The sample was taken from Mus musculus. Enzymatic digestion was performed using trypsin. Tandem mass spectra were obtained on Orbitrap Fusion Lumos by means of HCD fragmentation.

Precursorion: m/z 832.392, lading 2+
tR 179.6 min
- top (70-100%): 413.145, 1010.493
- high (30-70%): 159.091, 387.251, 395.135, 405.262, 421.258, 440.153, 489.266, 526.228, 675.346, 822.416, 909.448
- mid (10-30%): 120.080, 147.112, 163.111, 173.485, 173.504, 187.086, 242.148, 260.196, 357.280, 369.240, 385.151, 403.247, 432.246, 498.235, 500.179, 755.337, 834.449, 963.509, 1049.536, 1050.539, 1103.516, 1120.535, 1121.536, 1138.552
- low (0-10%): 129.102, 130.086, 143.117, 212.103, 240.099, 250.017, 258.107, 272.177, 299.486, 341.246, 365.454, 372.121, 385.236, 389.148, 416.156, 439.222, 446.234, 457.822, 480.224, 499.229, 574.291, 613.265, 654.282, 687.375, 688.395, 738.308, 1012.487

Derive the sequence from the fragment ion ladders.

Converting the precursor at m/z 832.392 (2+) to neutral mass gives 1662.769 Da.

Series: y; read from: C-terminus; start: water plus a proton (19.018):
y1 147.112: +128.094 = K
y2 260.196: +113.084 = L/I
y4 432.246: +172.050 = a gap, perhaps D + G
y5 489.266: +57.020 = G
y6 675.346: +186.080 = W
y7 822.416: +147.070 = F
y8 909.448: +87.032 = S
y9 1010.493: +101.045 = T
y10 1138.552: +128.059 = Q
What is left from the last y ion to MH+: 525.22 = an unassigned stretch

With a proton (1.007) as the starting point, the b ladder from the N-terminus reads:
b(n) 413.145: +412.138 = an unassigned stretch
b(n) 526.228: +113.083 = L/I
b(n) 654.282: +128.054 = Q
b(n) 755.337: +101.055 = T

Reading, N- to C-terminus: [412.138]LQTSFWG[172.050]LK (unresolved stretches are given as masses). Any L could be I.

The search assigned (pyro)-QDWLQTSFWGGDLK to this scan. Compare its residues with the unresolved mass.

- (pyro)-QDW: calculated 412.138, observed 412.138
- GD: calculated 172.048, observed 172.050
The peptide's calculated mass is 1662.768 Da.

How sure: confident, 99%
Peak identities: [(147.112, "y(1)"), (260.196, "y(2)"), (432.246, "y(4)"), (489.266, "y(5)"), (675.346, "y(6)"), (822.416, "y(7)"), (909.448, "y(8)"), (1010.493, "y(9)"), (1138.552, "y(10)"), (413.145, "b(3)"), (526.228, "b(4)"), (654.282, "b(5)"), (755.337, "b(6)"), (129.102, "y(1)-H2O"), (130.086, "y(1)-NH3"), (1120.535, "y(10)-H2O"), (1121.536, "y(10)-NH3"), (395.135, "b(3)-H2O"), (738.308, "b(6)-NH3"), (385.151, "a(3)"), (498.235, "a(4)"), (242.148, "internal-LQ"), (416.156, "internal-WGGD"), (120.080, "imm F"), (159.091, "imm W")]